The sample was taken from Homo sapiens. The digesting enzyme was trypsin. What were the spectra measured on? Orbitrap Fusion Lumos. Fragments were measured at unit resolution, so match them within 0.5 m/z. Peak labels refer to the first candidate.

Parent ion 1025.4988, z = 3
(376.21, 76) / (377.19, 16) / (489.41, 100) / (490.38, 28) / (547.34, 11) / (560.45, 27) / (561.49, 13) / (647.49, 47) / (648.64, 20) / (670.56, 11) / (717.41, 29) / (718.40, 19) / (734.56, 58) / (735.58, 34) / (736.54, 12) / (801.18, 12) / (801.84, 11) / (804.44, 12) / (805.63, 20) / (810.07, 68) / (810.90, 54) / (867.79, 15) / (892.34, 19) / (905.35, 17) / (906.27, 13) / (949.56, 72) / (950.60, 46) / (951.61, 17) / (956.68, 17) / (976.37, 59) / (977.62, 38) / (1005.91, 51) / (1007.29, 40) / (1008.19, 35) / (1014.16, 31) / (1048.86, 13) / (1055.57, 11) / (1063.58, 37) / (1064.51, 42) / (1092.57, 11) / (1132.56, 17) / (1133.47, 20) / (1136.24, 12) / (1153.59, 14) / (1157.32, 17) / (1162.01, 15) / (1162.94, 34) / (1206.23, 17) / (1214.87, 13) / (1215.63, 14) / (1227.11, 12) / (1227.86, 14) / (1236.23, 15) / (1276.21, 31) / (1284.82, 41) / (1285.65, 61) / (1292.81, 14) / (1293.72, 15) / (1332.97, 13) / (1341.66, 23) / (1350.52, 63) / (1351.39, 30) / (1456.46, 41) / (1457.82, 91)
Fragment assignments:
mz,ion
376.21,y_1 +K[+229.1629]
489.41,y_2 +L
560.45,y_3 +A
647.49,y_4 +S
734.56,y_5 +S
805.63,y_6 +A
892.34,y_7 +S
949.56,y_8 +G
1048.86,y_9 +V
810.07,y_15++
1136.24,y_21++
1236.23,y_23++ +LS
547.34,b_3 +[+229.1629]-SDD
717.41,b_5 +GL
804.44,b_6 +S
905.35,b_7 +T
976.37,b_8 +A
1456.46,b_12
1014.16,b_18++
1214.87,b_23++
1293.72,b_25++ +SA
1350.52,b_26++ +L
801.18,y_15-H2O++
1215.63,y_24-H3PO4++
1132.56,b_10-H3PO4
1284.82,b_25-H2O++
1063.58,b_9 or b_19++
1162.01,b_22-H2O++ or y_10
377.19,y_1 isotope
490.38,y_2 isotope
561.49,y_3 isotope
648.64,y_4 isotope
735.58,y_5 isotope
950.60,y_8 isotope
Possible sequences:
- [+229.1629]-SDDGLSTASS[+79.9663]PEPGTSDLVGSASSALK[+229.1629] (0.50)
- [+229.1629]-SDDGLSTAS[+79.9663]SPEPGTSDLVGSASSALK[+229.1629] (0.40)
Too few site-determining ions to place the modification firmly.
Taxon: Homo sapiens